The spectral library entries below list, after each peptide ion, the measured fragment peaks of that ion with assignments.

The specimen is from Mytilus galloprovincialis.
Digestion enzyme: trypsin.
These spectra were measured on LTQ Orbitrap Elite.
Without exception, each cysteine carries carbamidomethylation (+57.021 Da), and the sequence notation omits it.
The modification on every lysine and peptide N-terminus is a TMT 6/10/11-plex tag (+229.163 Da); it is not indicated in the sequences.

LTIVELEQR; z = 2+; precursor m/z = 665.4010
1342.100 30 | 1276.056 39 | 1237.534 28 | 1206.579 27
1174.671 214 | 1172.667 999 | 1171.662 229 | 1157.651 40
1155.636 101 | 1154.644 27 | 1131.643 25 | 1129.637 35
1100.623 109 | 1078.084 27 | 1027.620 67 "b7" | 1005.222 25
987.547 321 "y8" | 986.636 28 | 898.582 132 "b6" | 886.499 135 "y7"
785.496 523 "b5" | 773.414 64 "y6" | 674.343 53 "y5" | 656.453 259 "b4"
597.880 25 | 557.385 249 "b3" | 545.306 101 "y4" | 529.390 30 "a3"
489.361 38 | 473.255 83 | 460.223 26 | 444.302 175 "b2"
443.250 28 "internal TIVE" | 433.295 30 | 400.275 24 | 380.155 47
376.274 34 | 359.213 37 | 349.305 35 | 343.253 136 "b1"
342.202 32 "internal IVE" | 329.237 26 | 315.259 114 "a1" | 303.177 255 "y2"
286.150 63 "y2-NH3" | 269.124 39 | 268.140 30 | 261.268 593
259.261 29 | 257.255 474 | 255.248 24 | 253.241 425
240.097 34 | 230.170 507 "intact tag" | 229.117 32 | 227.102 31
215.139 44 | 188.159 49 | 175.119 245 "y1" | 158.092 59 "y1-NH3"
120.081 36 | 115.087 27 | 110.071 52 | 102.055 69 "immonium E"
Confidence: 99%

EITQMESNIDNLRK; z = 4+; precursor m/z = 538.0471
1448.774 200 "y10" | 1317.732 232 "y9" | 1294.646 89 | 1292.651 188
1290.647 65 | 1188.688 268 "y8" | 1163.613 92 | 1161.612 200
1159.606 81 | 1143.586 67 | 1142.596 83 | 1091.514 96
1089.567 59 | 1032.564 266 | 1030.562 166 | 960.474 81
874.529 103 "y5" | 866.483 125 | 857.505 212 "y5-NH3" | 844.441 75
832.442 164 "b5" | 831.429 103 | 751.456 80 | 749.274 61
742.476 135 "y4-NH3" | 701.404 905 "b4" | 683.392 210 "b4-H2O" | 673.407 247 "a4"
657.378 68 | 638.371 271 | 628.434 112 "y3-NH3" | 590.371 241
573.344 812 "b3" | 572.363 65 | 555.334 724 "b3-H2O" | 545.352 62 "a3"
529.355 57 | 529.319 209 | 523.344 294 | 515.349 108 "y2-NH3"
509.490 58 | 472.297 867 "b2" | 444.302 232 "a2" | 376.275 407 "y1"
359.213 999 "b1" | 331.218 218 "a1" | 330.271 62 | 313.115 62
261.090 62 "internal ME" | 259.274 764 | 257.255 573 | 253.241 487
239.154 60 | 233.095 67 "internal ME-CO" | 230.170 701 "intact tag" | 227.102 70
202.082 112 "internal SN" | 200.140 71 | 199.108 117 | 167.081 103
136.075 128 | 104.053 285 "immonium M" | 102.055 181 "immonium E" | 101.071 224 "immonium Q"
Confidence: 99%

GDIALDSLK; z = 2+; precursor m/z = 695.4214
1389.834 80 "precursor" | 1332.978 14 | 1311.860 15 | 1234.718 122
1232.711 589 | 1231.709 82 | 1217.701 31 | 1214.691 71
1213.694 20 | 1160.673 80 | 1149.647 13 | 1122.912 13
1103.654 13 "y8" | 1073.596 12 | 1032.585 22 | 1014.568 35 "b8"
996.556 31 "b8-H2O" | 996.419 13 | 988.627 73 "y7" | 986.568 37 "a8"
901.483 139 "b7" | 883.474 23 "b7-H2O" | 875.539 123 "y6" | 873.486 28 "a7"
823.003 12 | 816.359 12 | 814.451 376 "b6" | 805.421 12
804.502 119 "y5" | 718.421 12 | 699.424 80 "b5" | 691.420 104 "y4"
671.432 40 "a5" | 586.341 215 "b4" | 576.392 261 "y3" | 567.674 12
558.345 55 "a4" | 537.298 14 | 515.303 140 "b3" | 489.361 50 "y2"
487.308 60 "a3" | 402.219 405 "b2" | 401.215 16 | 376.276 203 "y1"
351.311 19 | 330.234 49 | 304.219 17 | 300.157 15 "internal DIA"
287.193 31 "b1" | 286.140 12 | 259.274 999 | 259.263 33
259.197 16 "a1" | 257.255 631 | 255.249 49 | 253.242 776
248.181 16 | 230.170 410 "intact tag" | 229.168 20 | 188.160 38
186.153 26 | 175.119 23 | 173.150 22 | 110.071 43
Confidence: 99%

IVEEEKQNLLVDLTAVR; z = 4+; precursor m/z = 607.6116
1967.809 89 | 1963.969 93 | 1437.311 72 | 1386.727 71
1351.719 67 | 1294.016 63 | 1271.660 132 | 1270.404 71
1218.157 66 | 1173.435 69 | 1131.546 63 | 886.534 648 "y8"
829.452 91 "b5" | 795.594 57 | 773.450 999 "y7" | 773.308 50
763.782 61 | 725.749 68 | 715.405 92 | 700.407 322 "b4"
674.382 769 "y6" | 657.352 62 "y6-NH3" | 604.111 52 | 600.366 66 "internal KQN"
581.293 50 | 571.364 323 "b3" | 559.356 303 "y5" | 546.256 43
454.268 46 | 449.709 49 | 446.273 240 "y4" | 442.322 321 "b2"
421.272 44 | 414.326 42 "a2" | 401.202 46 "internal DLTA" | 345.222 88 "y3"
343.252 183 "b1" | 328.185 50 "internal LVD" | 315.259 79 "a1" | 314.646 38
261.268 179 | 261.140 40 | 257.255 167 | 257.161 99 "y2-NH3"
255.260 126 | 251.247 126 | 249.580 41 | 248.872 50
245.294 36 | 230.170 248 "intact tag" | 218.674 37 | 213.087 37
211.572 39 | 201.122 56 | 191.094 39 | 186.124 38
175.119 160 "y1" | 158.091 61 "y1-NH3" | 152.281 42 | 143.599 43
115.552 44 | 110.071 57 | 106.374 42 | 102.054 152 "immonium E"
Confidence: 99%

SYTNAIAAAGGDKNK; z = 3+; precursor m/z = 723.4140
1852.941 58 | 1850.956 41 | 1835.939 27 | 1823.932 27
1809.957 22 | 1783.916 23 | 1781.919 34 | 1780.927 23
1626.842 24 | 1621.658 21 | 1571.693 24 | 1473.863 22
1447.131 22 | 1382.135 22 | 1321.647 66 | 1316.740 47
1289.757 195 "y9" | 1264.363 22 | 1245.713 44 | 1218.725 110 "y8"
1147.686 83 "y7" | 1135.633 33 | 1132.626 76 | 1131.633 61
1092.586 30 "b9" | 1076.647 149 "y6" | 1064.596 37 "a9" | 1061.593 95
1021.554 93 "b8" | 1020.627 20 | 1006.054 42 | 989.557 42
950.517 141 "b7" | 922.520 30 "a7" | 918.512 36 | 879.477 156 "b6"
877.667 21 | 851.479 50 "a6" | 847.577 40 "y3" | 766.394 396 "b5"
738.396 110 "a5" | 695.357 269 "b4" | 693.460 25 | 690.449 64
689.451 34 | 581.314 52 "b3" | 490.319 50 "y2" | 480.264 68 "b2"
452.272 20 "a2" | 429.090 23 | 376.276 86 "y1" | 317.202 100 "b1"
289.207 39 "a1" | 261.269 999 | 259.262 43 | 257.255 616
255.261 267 | 253.242 298 | 251.247 532 | 230.170 350 "intact tag"
188.160 52 | 136.076 51 "immonium Y" | 132.141 27 | 110.071 52
Confidence: 99%